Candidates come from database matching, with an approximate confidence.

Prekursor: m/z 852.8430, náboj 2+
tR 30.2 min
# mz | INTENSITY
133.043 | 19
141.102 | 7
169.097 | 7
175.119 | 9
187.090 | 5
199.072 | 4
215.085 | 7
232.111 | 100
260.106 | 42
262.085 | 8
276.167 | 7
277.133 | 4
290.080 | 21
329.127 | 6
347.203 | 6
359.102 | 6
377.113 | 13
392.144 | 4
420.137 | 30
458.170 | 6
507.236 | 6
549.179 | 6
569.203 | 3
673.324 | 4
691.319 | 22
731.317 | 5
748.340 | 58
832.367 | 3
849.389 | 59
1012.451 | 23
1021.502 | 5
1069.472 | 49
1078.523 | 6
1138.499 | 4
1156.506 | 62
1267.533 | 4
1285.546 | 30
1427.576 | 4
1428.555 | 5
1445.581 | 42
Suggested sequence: C[Carbamidomethyl]VC[Carbamidomethyl]ESGYTGPSC[Carbamidomethyl]ATR - 99%
Error: +0.7 ppm; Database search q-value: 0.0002; Measured neutral mass: 1703.671 Da; Stretches of unproven order: C1-V2, P10-S11
Explained peaks: a1 133.043 | y1 175.119 | a2 232.111 | b2 260.106 | internal-C[Carbamidomethyl]E-CO 262.085 | y2 276.167 | internal-C[Carbamidomethyl]E 290.080 | y3 347.203 | internal-C[Carbamidomethyl]ES-H2O 359.102 | internal-C[Carbamidomethyl]ES 377.113 | a3 392.144 | b3 420.137 | y4 507.236 | b4 549.179 | y6 691.319 | y7-NH3 731.317 | y7 748.340 | y8-NH3 832.367 | y8 849.389 | y9 1012.451 | y10 1069.472 | y11-H2O 1138.499 | y11 1156.506 | y12-H2O 1267.533 | y12 1285.546 | y13-H2O 1427.576 | y13-NH3 1428.555 | y13 1445.581

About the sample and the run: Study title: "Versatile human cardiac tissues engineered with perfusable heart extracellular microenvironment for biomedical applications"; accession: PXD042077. Sample species: Sus scrofa domesticus. Cleaved with trypsin. MS instrument: Q Exactive HF | fragmentation: HCD.